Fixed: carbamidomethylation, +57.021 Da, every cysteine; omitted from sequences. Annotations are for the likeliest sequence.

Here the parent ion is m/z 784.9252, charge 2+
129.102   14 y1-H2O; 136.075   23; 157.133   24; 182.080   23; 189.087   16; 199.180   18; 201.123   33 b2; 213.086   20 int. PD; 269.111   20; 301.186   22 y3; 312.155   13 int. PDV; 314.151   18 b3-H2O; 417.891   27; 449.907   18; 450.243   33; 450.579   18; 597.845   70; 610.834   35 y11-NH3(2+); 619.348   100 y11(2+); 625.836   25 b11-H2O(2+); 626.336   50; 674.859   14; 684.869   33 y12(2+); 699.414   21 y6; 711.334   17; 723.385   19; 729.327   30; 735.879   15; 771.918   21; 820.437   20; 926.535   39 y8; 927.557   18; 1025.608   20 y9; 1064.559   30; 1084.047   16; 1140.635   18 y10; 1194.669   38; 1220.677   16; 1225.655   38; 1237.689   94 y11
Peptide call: ISMPDVNLNLK[+43.0058]GPK, 85%
Chemical formula: C68H117N19O21S; Theoretical neutral mass: 1567.8392 Da; Intensity explained: 44%; Species: Homo sapiens; Observed mass: 1567.836 Da; Order taken from the database: I1-S2, N7-L8, N9-K11, G12-K14

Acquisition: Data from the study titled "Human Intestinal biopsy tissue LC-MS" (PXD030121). Sampled organism(s): Homo sapiens. Recorded for this sample: material: colon biopsy tissue; clinical group: severe ulcerative colitis; treatment: none (no infliximab history). Proteins were digested with trypsin. Instrument: Orbitrap Exploris 480, HCD.